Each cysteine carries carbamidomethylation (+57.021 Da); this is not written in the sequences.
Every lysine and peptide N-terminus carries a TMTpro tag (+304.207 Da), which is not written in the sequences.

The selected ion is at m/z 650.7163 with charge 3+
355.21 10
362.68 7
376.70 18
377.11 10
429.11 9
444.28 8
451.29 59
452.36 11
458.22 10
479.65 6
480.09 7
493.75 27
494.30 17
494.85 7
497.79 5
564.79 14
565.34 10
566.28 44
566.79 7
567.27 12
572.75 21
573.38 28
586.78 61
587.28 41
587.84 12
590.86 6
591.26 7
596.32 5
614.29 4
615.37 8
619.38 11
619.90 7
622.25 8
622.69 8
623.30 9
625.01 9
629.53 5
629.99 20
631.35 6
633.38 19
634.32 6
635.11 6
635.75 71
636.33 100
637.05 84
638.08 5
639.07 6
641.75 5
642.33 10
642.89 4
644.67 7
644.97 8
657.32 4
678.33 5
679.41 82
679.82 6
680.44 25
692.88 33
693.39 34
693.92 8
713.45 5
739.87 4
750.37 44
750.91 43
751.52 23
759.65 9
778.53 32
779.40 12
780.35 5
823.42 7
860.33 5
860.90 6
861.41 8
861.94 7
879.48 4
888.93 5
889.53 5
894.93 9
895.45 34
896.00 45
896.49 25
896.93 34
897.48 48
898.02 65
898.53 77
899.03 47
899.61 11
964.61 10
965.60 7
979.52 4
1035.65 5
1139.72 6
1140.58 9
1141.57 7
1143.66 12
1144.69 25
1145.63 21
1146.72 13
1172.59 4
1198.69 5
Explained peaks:
| m/z | ion |
|---|---|
| 636.33 | b8²⁺ or a3 |
| 679.41 | y3 |
| 451.29 | y1 |
| 750.91 | b10²⁺ |
| 693.39 | y9²⁺ |
| 572.75 | b7²⁺ |
| 1143.66 | b7 |
| 565.34 | b2 |
| 644.97 | precursor-H2O³⁺ |
Candidate peptides:
* M[Oxidation]LVQTHLQDLK (prob. 0.85)
Modified residues: oxidation on M1
Formula: C74[13C]14H150N18[15N]4O24S
Calculated monoisotopic mass: 1949.1265 Da
Precursor error: +0.3 ppm
Backbone bonds with an ion: 4 of 10
Protein match: Septin-1 (SEPTIN1, Q8WYJ6)
Residues: 273-283
Observed mass: 1949.127 Da
Order not shown by the fragments: M1-L2, V3-L7, D9-L10

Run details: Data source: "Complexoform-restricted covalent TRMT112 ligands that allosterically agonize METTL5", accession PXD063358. The sample analysed here came from Homo sapiens. Sample details: strain: Ramos; material: cells; extract: streptavidin enrichment of probe-labelled proteins (protein-directed ABPP); method: TMT multiplex, MS3, Orbitrap; multiplexed conditions: DMSO or competitors FWG-1A, FWG-1B, FWG-2A, FWG-2B (50 µM, 3 h) followed by alkyne probes FWG-3A, FWG-3B, FWG-4A, FWG-4B (10 µM, 1 h); fraction: 01. The digest was prepared with trypsin. Fragmentation was carried out by CID. MS2 resolution: low (0.5 m/z tolerance).